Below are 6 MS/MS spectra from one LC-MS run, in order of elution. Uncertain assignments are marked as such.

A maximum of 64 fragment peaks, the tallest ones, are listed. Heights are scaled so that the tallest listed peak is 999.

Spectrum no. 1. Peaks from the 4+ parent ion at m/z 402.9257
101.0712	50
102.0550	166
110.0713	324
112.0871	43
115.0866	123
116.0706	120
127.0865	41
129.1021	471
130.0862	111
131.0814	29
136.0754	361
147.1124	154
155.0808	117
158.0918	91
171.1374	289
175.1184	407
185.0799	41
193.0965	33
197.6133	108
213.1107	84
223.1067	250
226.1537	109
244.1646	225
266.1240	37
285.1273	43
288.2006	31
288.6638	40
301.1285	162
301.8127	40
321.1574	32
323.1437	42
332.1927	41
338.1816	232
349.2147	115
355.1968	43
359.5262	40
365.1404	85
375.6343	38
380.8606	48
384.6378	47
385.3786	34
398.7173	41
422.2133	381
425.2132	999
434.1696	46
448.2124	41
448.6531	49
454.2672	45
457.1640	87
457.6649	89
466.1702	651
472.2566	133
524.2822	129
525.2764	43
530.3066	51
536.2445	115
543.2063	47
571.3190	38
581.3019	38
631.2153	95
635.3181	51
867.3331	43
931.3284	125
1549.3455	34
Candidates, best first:
1. YHGHSM[Oxidation]SDPGVSYR, probability 99%
Modifications: oxidation on M6
Ions assigned: 175.1184 is y1; 338.1816 is y2; 425.2132 is y3; 213.1107 is y3²⁺; 524.2822 is y4; 581.3019 is y5; 301.1285 is b2; 365.1404 is b6²⁺; 931.3284 is b8; 466.1702 is b8²⁺; 543.2063 is b10²⁺; 158.0918 is y1-NH3; 321.1574 is y2-NH3; 867.3331 is b8-CH4SO; 457.1640 is b8-H2O²⁺; 127.0865 is int PG-CO; 155.0808 is int PG; 110.0713 is immonium H; 112.0871 is immonium R-NH3; 136.0754 is immonium Y; 457.6649 is b8-H2O²⁺ 13C

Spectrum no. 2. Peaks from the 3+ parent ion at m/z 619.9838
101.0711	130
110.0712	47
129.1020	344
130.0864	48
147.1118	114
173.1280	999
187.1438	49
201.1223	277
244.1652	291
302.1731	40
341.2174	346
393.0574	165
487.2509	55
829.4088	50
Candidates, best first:
1. TVTVKEDQVM[Oxidation]QQNPPK, probability 90%
Modifications: oxidation on M10
Ions assigned: 147.1118 is y1; 244.1652 is y2; 341.2174 is y3; 829.4088 is y14²⁺; 201.1223 is b2; 302.1731 is b3; 129.1020 is y1-H2O; 130.0864 is y1-NH3; 173.1280 is a2; 101.0711 is immonium Q

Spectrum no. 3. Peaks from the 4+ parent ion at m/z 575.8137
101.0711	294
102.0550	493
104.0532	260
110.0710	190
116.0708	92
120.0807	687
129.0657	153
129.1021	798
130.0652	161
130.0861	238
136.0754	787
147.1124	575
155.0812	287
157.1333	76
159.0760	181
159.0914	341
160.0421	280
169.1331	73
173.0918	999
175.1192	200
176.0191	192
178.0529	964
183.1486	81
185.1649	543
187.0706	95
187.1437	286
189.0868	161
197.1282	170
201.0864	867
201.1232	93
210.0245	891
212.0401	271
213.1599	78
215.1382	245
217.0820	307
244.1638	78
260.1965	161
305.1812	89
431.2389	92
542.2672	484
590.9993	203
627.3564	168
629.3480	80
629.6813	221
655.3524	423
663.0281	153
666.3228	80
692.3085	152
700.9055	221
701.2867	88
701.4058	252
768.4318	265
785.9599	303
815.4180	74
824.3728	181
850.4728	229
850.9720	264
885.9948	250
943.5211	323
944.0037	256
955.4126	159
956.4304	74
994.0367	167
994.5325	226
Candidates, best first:
1. AEITDAEGLGLKLEDRETVIK, probability 90%
Modifications: none
Ions assigned: 147.1124 is y1; 260.1965 is y2; 700.9055 is y12²⁺; 785.9599 is y14²⁺; 850.4728 is y15²⁺; 885.9948 is y16²⁺; 590.9993 is y16³⁺; 943.5211 is y17²⁺; 629.3480 is y17³⁺; 994.0367 is y18²⁺; 663.0281 is y18³⁺; 201.0864 is b2; 129.1021 is y1-H2O; 130.0861 is y1-NH3; 173.0918 is a2; 102.0550 is immonium E; 701.4058 is y12²⁺ 13C; 850.9720 is y15²⁺ 13C; 994.5325 is y18²⁺ 13C

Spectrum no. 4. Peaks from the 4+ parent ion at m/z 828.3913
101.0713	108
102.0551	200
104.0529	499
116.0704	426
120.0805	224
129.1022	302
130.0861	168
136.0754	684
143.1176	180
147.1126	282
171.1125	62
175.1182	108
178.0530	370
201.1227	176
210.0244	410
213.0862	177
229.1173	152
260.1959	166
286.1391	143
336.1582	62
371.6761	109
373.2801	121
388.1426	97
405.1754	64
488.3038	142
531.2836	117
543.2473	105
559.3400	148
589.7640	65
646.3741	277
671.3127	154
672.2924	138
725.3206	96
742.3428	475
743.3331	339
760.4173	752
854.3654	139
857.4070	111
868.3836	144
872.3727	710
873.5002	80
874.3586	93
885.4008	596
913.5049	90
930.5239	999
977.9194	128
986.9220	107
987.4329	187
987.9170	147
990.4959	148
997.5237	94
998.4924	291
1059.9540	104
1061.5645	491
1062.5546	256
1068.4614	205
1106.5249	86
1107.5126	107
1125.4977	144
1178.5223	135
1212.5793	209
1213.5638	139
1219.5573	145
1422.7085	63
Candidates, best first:
1. QREEQAEPDGTEDADKSAYLM[Oxidation]GLNSADLLK, probability 65%
2. QREEQAEP[Oxidation]DGTEDADKSAYLMGLNSADLLK, probability 25%
Same sequence; the site is what is uncertain.
Ions assigned for the first candidate: 147.1126 is y1; 260.1959 is y2; 373.2801 is y3; 488.3038 is y4; 559.3400 is y5; 646.3741 is y6; 760.4173 is y7; 873.5002 is y8; 930.5239 is y9; 543.2473 is b4; 671.3127 is b5; 336.1582 is b5²⁺; 742.3428 is b6; 371.6761 is b6²⁺; 129.1022 is y1-H2O; 130.0861 is y1-NH3; 913.5049 is y9-NH3; 725.3206 is b6-NH3; 854.3654 is b7-NH3; 101.0713 is a1; 388.1426 is int NSAD; 102.0551 is immonium E; 104.0529 is immonium M; 136.0754 is immonium Y

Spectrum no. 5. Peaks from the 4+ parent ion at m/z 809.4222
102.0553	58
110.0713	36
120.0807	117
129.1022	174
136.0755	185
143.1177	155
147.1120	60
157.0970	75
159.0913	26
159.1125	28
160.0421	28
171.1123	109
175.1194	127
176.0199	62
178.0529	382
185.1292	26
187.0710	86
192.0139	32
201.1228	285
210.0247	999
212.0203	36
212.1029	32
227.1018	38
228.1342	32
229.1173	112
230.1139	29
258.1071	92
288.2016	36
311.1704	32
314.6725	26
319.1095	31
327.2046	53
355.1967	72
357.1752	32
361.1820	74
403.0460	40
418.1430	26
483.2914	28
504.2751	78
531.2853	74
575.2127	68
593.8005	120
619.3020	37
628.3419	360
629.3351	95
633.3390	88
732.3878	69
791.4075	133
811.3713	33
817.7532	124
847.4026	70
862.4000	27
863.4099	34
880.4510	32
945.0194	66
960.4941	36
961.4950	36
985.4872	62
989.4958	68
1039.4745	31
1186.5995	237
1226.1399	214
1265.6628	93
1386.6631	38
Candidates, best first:
1. VGLGEAASVPGTVKPEDKLEAPELDLDSELR, probability 90%
Modifications: none | Protein: Titin (Ttn, A2ASS6) | Taxon: Mus musculus
Ions assigned: 175.1194 is y1; 288.2016 is y2; 504.2751 is y4; 619.3020 is y5; 732.3878 is y6; 847.4026 is y7; 960.4941 is y8; 1186.5995 is y10; 593.8005 is y10²⁺; 1386.6631 is y12; 1226.1399 is y22²⁺; 817.7532 is y22³⁺; 157.0970 is b2; 327.2046 is b4; 129.1022 is a2; 212.1029 is int AAS-H2O; 228.1342 is int GLG; 230.1139 is int AAS; 258.1071 is int GEA; 355.1967 is int KPE; 357.1752 is int GLGE; 483.2914 is int PGTVK; 102.0553 is immonium E; 961.4950 is y8 13C

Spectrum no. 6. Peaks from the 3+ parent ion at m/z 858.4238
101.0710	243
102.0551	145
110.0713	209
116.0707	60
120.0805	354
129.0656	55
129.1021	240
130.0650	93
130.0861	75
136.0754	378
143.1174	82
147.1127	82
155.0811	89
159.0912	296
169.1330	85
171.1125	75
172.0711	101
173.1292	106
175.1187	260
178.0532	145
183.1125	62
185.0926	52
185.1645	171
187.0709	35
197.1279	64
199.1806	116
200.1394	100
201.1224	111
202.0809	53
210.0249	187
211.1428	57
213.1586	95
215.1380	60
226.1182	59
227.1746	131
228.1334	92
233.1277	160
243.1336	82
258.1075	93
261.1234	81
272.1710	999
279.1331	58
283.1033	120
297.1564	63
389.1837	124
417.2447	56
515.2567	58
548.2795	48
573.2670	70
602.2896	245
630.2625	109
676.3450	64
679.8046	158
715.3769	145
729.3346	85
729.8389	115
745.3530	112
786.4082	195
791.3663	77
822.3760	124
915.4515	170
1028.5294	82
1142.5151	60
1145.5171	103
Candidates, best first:
1. LLSTLAEESSEQQELEALSQDPR, probability 90%
Modifications: none | Protein: Nitric oxide synthase 3 (Nos3, P70313) | Taxon: Mus musculus
Ions assigned: 175.1187 is y1; 272.1710 is y2; 515.2567 is y4; 602.2896 is y5; 715.3769 is y6; 786.4082 is y7; 915.4515 is y8; 1028.5294 is y9; 227.1746 is b2; 199.1806 is a2; 101.0710 is immonium Q; 102.0551 is immonium E

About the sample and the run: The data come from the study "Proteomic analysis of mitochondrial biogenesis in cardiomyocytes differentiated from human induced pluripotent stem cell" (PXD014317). Species in the dataset: Homo sapiens and Mus musculus. Sample conditions: material: heart; time: neonatal (postnatal day 1); extract: mitochondria-enriched protein extract. The peptides come from proteins digested with trypsin. The instrument was Q Exactive.